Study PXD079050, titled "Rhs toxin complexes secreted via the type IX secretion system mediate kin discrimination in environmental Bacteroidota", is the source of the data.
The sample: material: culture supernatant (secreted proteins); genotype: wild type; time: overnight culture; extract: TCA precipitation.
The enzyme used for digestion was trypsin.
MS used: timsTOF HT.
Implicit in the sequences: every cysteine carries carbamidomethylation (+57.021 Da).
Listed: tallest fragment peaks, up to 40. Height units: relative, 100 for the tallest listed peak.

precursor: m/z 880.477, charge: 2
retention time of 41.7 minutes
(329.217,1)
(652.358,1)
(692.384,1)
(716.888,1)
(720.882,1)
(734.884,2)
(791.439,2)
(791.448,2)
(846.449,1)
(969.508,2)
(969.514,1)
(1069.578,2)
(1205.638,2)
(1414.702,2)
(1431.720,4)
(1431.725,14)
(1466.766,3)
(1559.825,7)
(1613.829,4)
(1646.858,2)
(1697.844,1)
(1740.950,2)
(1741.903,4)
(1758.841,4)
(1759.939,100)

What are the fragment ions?
969.508 y8; 1205.638 y10; 1431.725 y12; 1559.825 y13; 1646.858 y14; 329.217 b3; 692.384 b6; 791.439 b7; 652.358 b12(2+); 1466.766 b13; 1613.829 b14; 1414.702 y12-NH3; 1759.939 prec

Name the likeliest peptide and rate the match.
* LSKPEHVGNVLEYFK - 0.99

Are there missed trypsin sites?
No site was missed.

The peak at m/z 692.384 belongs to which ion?
m/z 692.384 = b6; the first 6 residues (LSKPEH), charge 1+.

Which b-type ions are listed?
b3, b6, b7, b12, b13 and b14.

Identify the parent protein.
TlpA family protein disulfide reductase (D1632_04710, A0A3M7LEG8), residues 412 to 426; number of other genes with the same peptide: 1.